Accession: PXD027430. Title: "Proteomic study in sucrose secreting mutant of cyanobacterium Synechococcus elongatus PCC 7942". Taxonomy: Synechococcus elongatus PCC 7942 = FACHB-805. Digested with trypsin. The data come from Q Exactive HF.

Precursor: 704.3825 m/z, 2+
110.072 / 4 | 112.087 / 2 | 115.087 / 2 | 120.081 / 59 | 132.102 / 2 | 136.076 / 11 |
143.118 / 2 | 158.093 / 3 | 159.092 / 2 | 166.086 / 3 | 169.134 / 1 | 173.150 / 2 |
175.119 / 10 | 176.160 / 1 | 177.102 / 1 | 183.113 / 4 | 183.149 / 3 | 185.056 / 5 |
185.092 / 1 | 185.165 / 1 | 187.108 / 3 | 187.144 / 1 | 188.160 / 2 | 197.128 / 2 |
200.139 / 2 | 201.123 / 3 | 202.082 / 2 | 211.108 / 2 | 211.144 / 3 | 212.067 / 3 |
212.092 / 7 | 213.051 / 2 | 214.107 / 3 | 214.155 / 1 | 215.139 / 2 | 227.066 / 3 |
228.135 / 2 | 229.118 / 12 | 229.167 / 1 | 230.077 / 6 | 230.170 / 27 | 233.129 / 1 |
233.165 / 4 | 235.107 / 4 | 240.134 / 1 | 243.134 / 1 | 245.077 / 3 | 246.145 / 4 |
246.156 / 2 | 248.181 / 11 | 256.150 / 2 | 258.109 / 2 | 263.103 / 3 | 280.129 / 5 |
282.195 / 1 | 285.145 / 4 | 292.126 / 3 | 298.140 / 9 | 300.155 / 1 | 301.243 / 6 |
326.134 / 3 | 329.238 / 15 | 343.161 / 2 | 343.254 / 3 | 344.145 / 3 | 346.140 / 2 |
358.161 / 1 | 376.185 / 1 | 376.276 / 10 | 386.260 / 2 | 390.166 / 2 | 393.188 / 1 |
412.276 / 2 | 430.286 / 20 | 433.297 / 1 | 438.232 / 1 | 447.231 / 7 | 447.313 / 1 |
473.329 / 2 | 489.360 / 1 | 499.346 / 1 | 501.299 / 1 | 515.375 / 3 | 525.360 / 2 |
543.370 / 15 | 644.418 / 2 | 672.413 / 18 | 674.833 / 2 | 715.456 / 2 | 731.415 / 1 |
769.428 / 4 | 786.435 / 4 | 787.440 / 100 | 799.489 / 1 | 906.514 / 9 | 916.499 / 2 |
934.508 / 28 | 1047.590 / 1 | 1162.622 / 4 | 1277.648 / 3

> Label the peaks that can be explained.
132.102 = y(1), 246.145 = y(2), 329.238 = b(1), 430.286 = b(2), 543.370 = b(3), 672.413 = b(4), 787.440 = b(5), 934.508 = b(6), 1047.590 = b(7), 1162.622 = b(8), 228.135 = y(2)-H2O, 229.118 = y(2)-NH3, 343.161 = y(3)-H2O, 344.145 = y(3)-NH3, 412.276 = b(2)-H2O, 525.360 = b(3)-H2O, 769.428 = b(5)-H2O, 916.499 = b(6)-H2O, 301.243 = a(1), 515.375 = a(3), 644.418 = a(4), 906.514 = a(6), 187.144 = TI-CO internal, 197.128 = TI-H2O internal, 202.082 = DN-CO internal, 215.139 = TI internal, 227.066 = ED-H2O internal, 230.077 = DN internal, 235.107 = DF-CO internal, 243.134 = IE internal, 245.077 = ED internal, 263.103 = DF internal, 358.161 = IED internal, 376.185 = DFI internal, 120.081 = immonium F, 230.170 = intact tag

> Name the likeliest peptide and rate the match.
{"(tmt)-VTIEDFIDNL": "99%"}

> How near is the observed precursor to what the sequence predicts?
Theoretical m/z = 704.3821, thus error = +0.6 ppm.